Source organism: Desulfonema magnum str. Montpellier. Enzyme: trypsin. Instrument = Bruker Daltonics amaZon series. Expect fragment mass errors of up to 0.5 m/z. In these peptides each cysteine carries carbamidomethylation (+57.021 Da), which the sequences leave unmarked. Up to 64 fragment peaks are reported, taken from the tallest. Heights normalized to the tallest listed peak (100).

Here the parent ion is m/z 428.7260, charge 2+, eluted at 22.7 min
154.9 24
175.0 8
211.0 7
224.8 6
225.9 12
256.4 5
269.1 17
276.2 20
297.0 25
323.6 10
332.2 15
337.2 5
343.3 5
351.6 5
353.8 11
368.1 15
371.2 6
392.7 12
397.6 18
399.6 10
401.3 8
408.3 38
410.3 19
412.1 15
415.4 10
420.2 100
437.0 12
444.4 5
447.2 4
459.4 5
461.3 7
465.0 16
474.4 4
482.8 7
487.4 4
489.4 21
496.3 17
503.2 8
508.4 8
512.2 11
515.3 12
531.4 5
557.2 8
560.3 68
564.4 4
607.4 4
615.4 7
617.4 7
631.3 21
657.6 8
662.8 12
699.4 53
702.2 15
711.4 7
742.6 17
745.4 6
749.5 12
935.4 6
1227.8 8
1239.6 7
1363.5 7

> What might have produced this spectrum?
GPAAANVTR
Estimated confidence: secure
Runners-up: none found

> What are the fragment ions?
154.9: b2
175.0: y1
225.9: b3
269.1: a4
276.2: y2
297.0: b4
351.6: y7^2+
368.1: b5
465.0: b6-NH3
489.4: y4
560.3: y5
564.4: b7-NH3
631.3: y6
702.2: y7

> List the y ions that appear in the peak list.
y1, y2, y4, y5, y6 and y7.